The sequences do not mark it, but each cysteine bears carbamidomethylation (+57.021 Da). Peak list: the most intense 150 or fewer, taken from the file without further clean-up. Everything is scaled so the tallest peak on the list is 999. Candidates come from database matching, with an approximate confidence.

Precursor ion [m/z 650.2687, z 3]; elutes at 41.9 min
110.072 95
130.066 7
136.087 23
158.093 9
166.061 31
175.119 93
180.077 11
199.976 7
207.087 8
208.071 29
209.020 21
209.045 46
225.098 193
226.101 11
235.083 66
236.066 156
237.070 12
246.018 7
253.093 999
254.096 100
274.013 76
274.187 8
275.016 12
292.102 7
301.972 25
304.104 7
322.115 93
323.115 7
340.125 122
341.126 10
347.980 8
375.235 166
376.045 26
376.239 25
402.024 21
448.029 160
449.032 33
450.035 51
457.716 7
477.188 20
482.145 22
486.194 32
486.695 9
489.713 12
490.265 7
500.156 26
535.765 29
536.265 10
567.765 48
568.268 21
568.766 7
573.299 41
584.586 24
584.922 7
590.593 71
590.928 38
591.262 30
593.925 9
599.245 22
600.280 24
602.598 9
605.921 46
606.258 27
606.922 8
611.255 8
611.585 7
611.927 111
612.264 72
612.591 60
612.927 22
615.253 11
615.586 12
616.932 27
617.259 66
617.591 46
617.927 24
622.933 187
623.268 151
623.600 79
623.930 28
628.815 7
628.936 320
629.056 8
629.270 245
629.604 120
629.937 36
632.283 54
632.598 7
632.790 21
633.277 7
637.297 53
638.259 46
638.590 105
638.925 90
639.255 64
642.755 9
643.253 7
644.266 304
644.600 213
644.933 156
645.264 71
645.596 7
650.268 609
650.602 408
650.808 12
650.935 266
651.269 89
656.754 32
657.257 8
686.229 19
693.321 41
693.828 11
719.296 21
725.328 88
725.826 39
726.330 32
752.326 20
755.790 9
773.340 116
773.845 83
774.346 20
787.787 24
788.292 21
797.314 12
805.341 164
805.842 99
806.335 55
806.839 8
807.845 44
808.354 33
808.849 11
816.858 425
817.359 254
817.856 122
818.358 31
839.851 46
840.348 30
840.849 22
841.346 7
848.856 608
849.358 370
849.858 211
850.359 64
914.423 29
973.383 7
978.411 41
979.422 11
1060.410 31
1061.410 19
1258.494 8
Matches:
  DHSCWERPEDM(+15.99)DTVR, probability 99%
Modified residues: oxidation on M11
Elemental formula: C78H117N25O30S2
Calculated monoisotopic mass: 1947.7840 Da
Precursor error: +0.2 ppm
Intensity explained: 78%
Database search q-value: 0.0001
Residues whose order the peaks leave open: P8-E9
Assigned peaks: 110.072 imm H, 158.093 y1-17, 175.119 y1, 225.098 a2, 226.101 a2 M+1, 235.083 b2-18, 253.093 b2, 254.096 b2 M+1, 274.187 y2, 322.115 b3-18, 323.115 b3-18 M+1, 340.125 b3, 341.126 b3 M+1, 375.235 y3, 376.239 y3 M+1, 457.716 y8-64(2+), 477.188 b7-18(2+), 482.145 b4-18, 486.194 b7(2+), 486.695 b7(2+) M+1, 489.713 y8(2+), 490.265 y4, 500.156 b4, 535.765 y9-64(2+), 536.265 y9-64(2+) M+1, 567.765 y9(2+), 568.268 y9(2+) M+1, 568.766 y9(2+) M+2, 573.299 y5-64, 599.245 b9(2+), 611.927 y14(3+), 612.264 y14(3+) M+1, 628.936 parent-64(3+), 629.270 parent-64(3+) M+1, 629.604 parent-64(3+) M+2, 629.937 parent-64(3+) M+3, 632.283 y10(2+), 632.790 y10(2+) M+1, 637.297 y5, 644.266 parent-18(3+), 644.600 parent-18(3+) M+1, 644.933 parent-18(3+) M+2, 645.264 parent-18(3+) M+3, 650.268 parent(3+), 650.602 parent(3+) M+1, 650.935 parent(3+) M+2, 651.269 parent(3+) M+3, 656.754 b10(2+), 657.257 b10(2+) M+1, 686.229 b5, 693.321 y11-64(2+), 693.828 y11-64(2+) M+1, 725.328 y11(2+), 725.826 y11(2+) M+1, 726.330 y11(2+) M+2, 752.326 y6, 773.340 y12-64(2+), 773.845 y12-64(2+) M+1, 774.346 y12-64(2+) M+2, 787.787 b12(2+), 788.292 b12(2+) M+1, 805.341 y12(2+), 805.842 y12(2+) M+1, 816.858 y13-64(2+), 817.359 y13-64(2+) M+1, 817.856 y13-64(2+) M+2, 818.358 y13-64(2+) M+3, 839.851 y13-18(2+), 840.348 y13-18(2+) M+1, 840.849 y13-18(2+) M+2, 841.346 y13-18(2+) M+3, 848.856 y13(2+), 849.358 y13(2+) M+1, 849.858 y13(2+) M+2, 850.359 y13(2+) M+3, 914.423 y8-64, 978.411 y8, 979.422 y8 M+1

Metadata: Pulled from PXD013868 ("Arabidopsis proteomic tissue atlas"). Material from Arabidopsis thaliana was analysed. Sample conditions: strain: Columbia-0; genotype: wild type. Proteins were subjected to digestion with trypsin. Fragmentation by HCD; spectra measured on Q Exactive HF.